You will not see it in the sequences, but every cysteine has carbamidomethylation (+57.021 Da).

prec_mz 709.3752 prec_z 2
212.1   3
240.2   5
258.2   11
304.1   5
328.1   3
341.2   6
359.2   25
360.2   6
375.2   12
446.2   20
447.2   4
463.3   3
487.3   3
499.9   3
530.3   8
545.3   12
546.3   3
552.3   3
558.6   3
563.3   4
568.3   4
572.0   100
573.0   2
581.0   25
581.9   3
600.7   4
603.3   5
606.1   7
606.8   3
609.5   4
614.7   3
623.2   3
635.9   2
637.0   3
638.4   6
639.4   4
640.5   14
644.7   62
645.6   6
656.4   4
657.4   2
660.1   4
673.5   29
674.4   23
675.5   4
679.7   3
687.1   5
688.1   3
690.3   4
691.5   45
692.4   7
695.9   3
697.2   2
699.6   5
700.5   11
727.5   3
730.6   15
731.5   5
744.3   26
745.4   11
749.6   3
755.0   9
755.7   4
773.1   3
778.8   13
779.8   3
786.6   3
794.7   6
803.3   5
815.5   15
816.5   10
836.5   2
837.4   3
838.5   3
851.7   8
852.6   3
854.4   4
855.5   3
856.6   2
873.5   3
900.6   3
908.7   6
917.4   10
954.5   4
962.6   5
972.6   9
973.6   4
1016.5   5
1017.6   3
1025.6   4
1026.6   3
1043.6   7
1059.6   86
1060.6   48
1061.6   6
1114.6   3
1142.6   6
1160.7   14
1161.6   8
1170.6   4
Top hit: K[Acetyl]STPFAAQVAAER (98%)
Modified residues: acetylation on K1
Precursor mass error: -0.2 ppm
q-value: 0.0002
Annotation: 240.2 is b2-H2O, 258.2 is b2, 304.1 is y2, 341.2 is b3-H2O, 359.2 is b3, 360.2 is b3 isotope, 375.2 is y3, 446.2 is y4, 447.2 is y4 isotope, 545.3 is y5, 546.3 is y5 isotope, 572.0 is y11-H2O++, 581.0 is y11++, 603.3 is b5, 673.5 is y6, 700.5 is p-H2O++, 744.3 is y7, 815.5 is y8, 816.5 is y8 isotope, 873.5 is b8, 954.5 is b9-H2O, 962.6 is y9, 972.6 is b9, 973.6 is b9 isotope, 1025.6 is b10-H2O, 1043.6 is b10, 1059.6 is y10, 1060.6 is y10 isotope, 1114.6 is b11, 1142.6 is y11-H2O, 1160.7 is y11, 1161.6 is y11 isotope

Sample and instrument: Enzyme: trypsin. Instrument and fragmentation method: LTQ Orbitrap Elite, CID. The fragment scans are low resolution (about ±0.5 m/z).